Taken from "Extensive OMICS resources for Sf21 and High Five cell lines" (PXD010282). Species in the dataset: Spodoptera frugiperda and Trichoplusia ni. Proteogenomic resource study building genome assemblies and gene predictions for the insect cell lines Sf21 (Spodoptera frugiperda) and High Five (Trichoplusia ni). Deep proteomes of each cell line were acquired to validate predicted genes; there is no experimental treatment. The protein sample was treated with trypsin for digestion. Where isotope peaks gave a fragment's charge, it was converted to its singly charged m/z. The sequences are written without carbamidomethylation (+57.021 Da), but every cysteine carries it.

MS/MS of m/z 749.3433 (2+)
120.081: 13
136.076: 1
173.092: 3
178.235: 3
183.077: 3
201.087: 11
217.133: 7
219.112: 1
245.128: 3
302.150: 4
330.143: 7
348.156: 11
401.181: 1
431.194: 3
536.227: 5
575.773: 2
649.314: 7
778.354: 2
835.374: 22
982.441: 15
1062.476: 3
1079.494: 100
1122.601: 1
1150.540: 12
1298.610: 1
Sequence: EAFAPFGEISNCR, 0.99
Modifications: only the fixed ones | Calculated monoisotopic mass: 1496.6718 Da | Mass error: +0.2 ppm | Cleavages seen: 8 of 12 | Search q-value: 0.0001 | Source protein: Nucleolysin TIAR (LOC113492485, A0A7E5VBU0) | Protein positions: 114-126 | Taxon: Trichoplusia ni | Measured neutral mass: 1496.672 Da
Marked peaks: 120.081: immonium F, 173.092: a(2), 183.077: b(2)-H2O, 201.087: b(2), 217.133: internal PF-CO, 219.112: internal AF, 245.128: internal PF, 302.150: internal PFG, 330.143: b(3)-H2O, 348.156: b(3), 401.181: b(4)-H2O, 431.194: internal PFGE, 536.227: y(4), 575.773: y(10)++, 649.314: y(5), 778.354: y(6), 835.374: y(7), 982.441: y(8), 1062.476: y(9)-NH3, 1079.494: y(9), 1150.540: y(10)